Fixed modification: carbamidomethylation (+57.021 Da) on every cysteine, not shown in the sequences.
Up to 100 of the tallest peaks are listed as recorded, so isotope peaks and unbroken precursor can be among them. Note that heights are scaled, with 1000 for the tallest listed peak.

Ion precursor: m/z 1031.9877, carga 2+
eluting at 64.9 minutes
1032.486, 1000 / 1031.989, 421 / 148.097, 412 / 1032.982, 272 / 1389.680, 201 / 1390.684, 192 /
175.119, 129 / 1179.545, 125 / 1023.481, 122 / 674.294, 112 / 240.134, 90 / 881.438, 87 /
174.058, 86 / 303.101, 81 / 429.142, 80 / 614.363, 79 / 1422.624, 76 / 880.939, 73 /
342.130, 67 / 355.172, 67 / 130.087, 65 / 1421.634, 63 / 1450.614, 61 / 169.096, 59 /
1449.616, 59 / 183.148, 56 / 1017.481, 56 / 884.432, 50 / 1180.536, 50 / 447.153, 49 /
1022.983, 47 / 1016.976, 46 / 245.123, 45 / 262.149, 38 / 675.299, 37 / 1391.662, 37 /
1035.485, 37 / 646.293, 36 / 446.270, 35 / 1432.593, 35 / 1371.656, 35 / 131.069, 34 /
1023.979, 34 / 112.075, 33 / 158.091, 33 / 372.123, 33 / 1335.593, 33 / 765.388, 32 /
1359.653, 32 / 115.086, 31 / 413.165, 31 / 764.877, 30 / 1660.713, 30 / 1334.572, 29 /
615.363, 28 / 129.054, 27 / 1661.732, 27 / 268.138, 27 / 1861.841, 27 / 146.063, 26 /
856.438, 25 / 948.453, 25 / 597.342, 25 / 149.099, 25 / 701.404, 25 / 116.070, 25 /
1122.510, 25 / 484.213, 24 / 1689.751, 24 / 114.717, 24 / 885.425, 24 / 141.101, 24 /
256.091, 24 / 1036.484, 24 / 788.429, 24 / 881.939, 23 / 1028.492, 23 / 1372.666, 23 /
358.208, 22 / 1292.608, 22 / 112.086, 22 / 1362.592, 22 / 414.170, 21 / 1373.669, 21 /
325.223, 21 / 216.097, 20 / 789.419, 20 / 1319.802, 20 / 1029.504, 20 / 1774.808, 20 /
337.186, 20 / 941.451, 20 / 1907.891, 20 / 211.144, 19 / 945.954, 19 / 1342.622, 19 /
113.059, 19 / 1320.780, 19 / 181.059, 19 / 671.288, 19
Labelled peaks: [(175.119, "y1 +R"), (262.149, "y2 +S"), (446.270, "y4 +AL"), (614.363, "y6 +PA"), (701.404, "y7 +S"), (788.429, "y8 +S"), (948.453, "y9 +C"), (1035.485, "y10 +S"), (1122.510, "y11 +S"), (1179.545, "y12 +G"), (1292.608, "y13 +I"), (1389.680, "y14 +P"), (880.939, "y18^2"), (174.058, "b1 +[Acetyl]-M"), (303.101, "b2 +E"), (447.153, "b4 +SG"), (674.294, "b6 +AR"), (884.432, "b8 +PI"), (941.451, "b9 +G"), (1028.492, "b10 +S"), (1362.592, "b13 +SCS"), (1449.616, "b14 +S"), (158.091, "y1-NH3"), (245.123, "y2-NH3"), (358.208, "y3-NH3"), (597.342, "y6-NH3"), (1371.656, "y14-H2O"), (764.877, "y15-NH3^2"), (372.123, "b3-H2O"), (429.142, "b4-H2O"), (1432.593, "b14-NH3"), (146.063, "a1"), (646.293, "a6"), (856.438, "a8"), (1022.983, "parent-H2O^2"), (1023.481, "parent-NH3^2"), (1031.989, "parent^2"), (141.101, "internal PA-CO"), (169.096, "internal PA"), (183.148, "internal PI-CO"), (211.144, "internal PI"), (216.097, "internal SGA"), (240.134, "internal PAA"), (112.086, "immonium R-NH3"), (615.363, "y6+i"), (675.299, "b6+i"), (881.438, "y18^2+i"), (881.939, "y18^2+2i"), (1023.979, "parent-NH3^2+i"), (1029.504, "b10+i"), (1032.486, "parent^2+i"), (1032.982, "parent^2+2i"), (1036.484, "y10+i"), (1372.666, "y14-H2O+i"), (1373.669, "y14-H2O+2i"), (1390.684, "y14+i"), (1450.614, "b14+i")]
Ranked matches:
1. [Acetyl]-MESGARPIGSSCSSPAALSR (prob. 99%)
Modifications: acetylation on the N-terminus
Formula: C82H139N27O31S2
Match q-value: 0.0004
From protein: GTP-binding protein Rit1 (Rit1, P70426)
Protein positions: 1-20
Protein's organism: Mus musculus

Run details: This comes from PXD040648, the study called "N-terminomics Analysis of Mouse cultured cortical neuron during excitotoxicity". Source organism: Mus musculus. Experimental condition: strain: C57BL/6; material: primary cortical neurons (embryonic, 7 days in vitro); medium: neurobasal medium with B27; extract: N-terminal peptide enrichment (TAILS); fraction: fraction 1. Proteolysis was carried out with trypsin. The peptide ions were fragmented by HCD; the mass spectrometer was LTQ Orbitrap.